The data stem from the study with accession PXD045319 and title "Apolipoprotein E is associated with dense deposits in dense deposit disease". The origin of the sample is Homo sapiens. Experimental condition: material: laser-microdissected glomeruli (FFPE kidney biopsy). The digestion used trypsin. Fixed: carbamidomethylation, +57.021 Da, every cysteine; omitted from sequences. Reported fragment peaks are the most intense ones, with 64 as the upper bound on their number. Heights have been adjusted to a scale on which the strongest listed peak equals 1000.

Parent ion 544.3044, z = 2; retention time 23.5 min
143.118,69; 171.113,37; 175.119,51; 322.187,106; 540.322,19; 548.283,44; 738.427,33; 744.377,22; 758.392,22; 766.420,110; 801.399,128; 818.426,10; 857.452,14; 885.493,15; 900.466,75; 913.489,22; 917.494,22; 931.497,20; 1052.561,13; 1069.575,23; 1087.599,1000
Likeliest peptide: GLVGGRPEFR
Conf.: very high
Could also be: none close
Modifications: none | Molecular formula: C48H78N16O13 | Calculated mass: 1086.5934 Da | Precursor error: +0.8 ppm | Matched intensity: 95% | From protein: Basement membrane-specific heparan sulfate proteoglycan core protein (HSPG2, P98160) | Taxon: Homo sapiens | Termini: one end was not made by the enzyme | Order not fixed by the main ion series: G1-L2, G4-R6, P7-E8
Fragment annotation: y1 at 175.119, y2 at 322.187, y4 at 548.283, y7 at 818.426, y8 at 917.494, b2 at 171.113, b6 at 540.322, b8 at 766.420, b9 at 913.489, y6-17 at 744.377, y7-17 at 801.399, y8-17 at 900.466, a2 at 143.118, a8 at 738.427, a9 at 885.493, prec at 1087.599